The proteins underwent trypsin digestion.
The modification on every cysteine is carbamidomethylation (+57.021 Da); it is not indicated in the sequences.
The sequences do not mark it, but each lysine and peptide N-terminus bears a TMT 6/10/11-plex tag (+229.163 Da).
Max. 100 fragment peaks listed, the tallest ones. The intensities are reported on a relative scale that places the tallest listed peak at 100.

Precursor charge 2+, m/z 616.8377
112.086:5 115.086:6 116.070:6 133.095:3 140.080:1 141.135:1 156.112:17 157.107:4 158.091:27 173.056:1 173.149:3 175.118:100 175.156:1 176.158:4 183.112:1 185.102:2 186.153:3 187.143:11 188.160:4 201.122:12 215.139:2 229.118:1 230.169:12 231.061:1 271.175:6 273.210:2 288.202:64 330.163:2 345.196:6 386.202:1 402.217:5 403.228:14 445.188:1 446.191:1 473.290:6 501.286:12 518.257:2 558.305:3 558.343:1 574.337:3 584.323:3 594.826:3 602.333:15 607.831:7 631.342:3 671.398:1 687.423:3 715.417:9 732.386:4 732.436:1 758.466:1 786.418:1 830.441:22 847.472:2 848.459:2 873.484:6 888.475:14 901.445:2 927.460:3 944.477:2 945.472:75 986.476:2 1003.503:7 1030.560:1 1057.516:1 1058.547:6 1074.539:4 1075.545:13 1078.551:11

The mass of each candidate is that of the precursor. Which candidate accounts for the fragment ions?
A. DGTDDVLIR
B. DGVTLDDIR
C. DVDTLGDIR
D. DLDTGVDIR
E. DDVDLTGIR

Result: B, DGVTLDDIR. b and y ions matched in the spectrum: 7 for A, 15 for B, 8 for C, 8 for D and 6 for E.

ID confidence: firm, 99%
Labelled peaks:
m/z 112.086: immonium R-NH3
m/z 157.107: y1-H2O
m/z 158.091: y1-NH3
m/z 175.118: y1
m/z 183.112: VT-H2O internal
m/z 187.143: TL-CO internal
m/z 201.122: VT internal
m/z 215.139: TL internal
m/z 229.118: LD internal
m/z 230.169: tag ion
m/z 231.061: DD internal
m/z 271.175: y2-NH3
m/z 288.202: y2
m/z 330.163: TLD internal
m/z 345.196: b1
m/z 386.202: y3-NH3
m/z 402.217: b2
m/z 403.228: y3
m/z 445.188: TLDD internal
m/z 473.290: a3
m/z 501.286: b3
m/z 518.257: y4
m/z 574.337: a4
m/z 584.323: b4-H2O
m/z 602.333: b4
m/z 607.831: prec-H2O 2+
m/z 631.342: y5
m/z 687.423: a5
m/z 715.417: b5
m/z 732.386: y6
m/z 830.441: b6
m/z 888.475: y8
m/z 927.460: b7-H2O
m/z 945.472: b7
m/z 1030.560: a8
m/z 1058.547: b8